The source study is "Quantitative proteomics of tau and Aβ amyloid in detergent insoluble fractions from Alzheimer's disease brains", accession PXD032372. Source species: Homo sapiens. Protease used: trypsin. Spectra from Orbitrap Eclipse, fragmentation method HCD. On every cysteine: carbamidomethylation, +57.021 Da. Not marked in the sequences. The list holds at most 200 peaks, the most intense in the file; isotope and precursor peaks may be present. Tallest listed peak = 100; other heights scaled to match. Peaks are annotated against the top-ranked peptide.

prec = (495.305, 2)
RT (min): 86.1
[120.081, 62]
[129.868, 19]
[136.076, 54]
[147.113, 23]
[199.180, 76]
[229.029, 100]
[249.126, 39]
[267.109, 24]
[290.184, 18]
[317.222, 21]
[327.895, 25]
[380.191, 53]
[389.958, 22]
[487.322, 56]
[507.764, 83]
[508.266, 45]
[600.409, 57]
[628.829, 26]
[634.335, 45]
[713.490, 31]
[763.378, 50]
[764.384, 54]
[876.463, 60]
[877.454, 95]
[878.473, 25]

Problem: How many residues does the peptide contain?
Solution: Peptide length = 9 residues.

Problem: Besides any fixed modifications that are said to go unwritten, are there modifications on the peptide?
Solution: Nope.

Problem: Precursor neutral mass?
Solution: Mass (neutral) 988.595 Da, computed as (m/z − 1.00728) × 2.

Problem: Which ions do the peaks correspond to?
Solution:
147.113 y1 +K
317.222 y3 +GL
487.322 y5 +AV
600.409 y6 +I
713.490 y7 +L
249.126 a2
120.081 immonium F

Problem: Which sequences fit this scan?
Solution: EFLIAVGLK (prob. 99%)

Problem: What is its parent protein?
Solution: Autophagy-related protein 2 homolog B (ATG2B, Q96BY7), residues 1188 to 1196.

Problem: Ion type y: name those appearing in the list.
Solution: y1, y3, y5, y6 and y7.

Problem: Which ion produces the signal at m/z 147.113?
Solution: m/z 147.113 is labelled y1, which refers to the last residue (K), charge 1+.

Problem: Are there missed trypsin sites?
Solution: None present.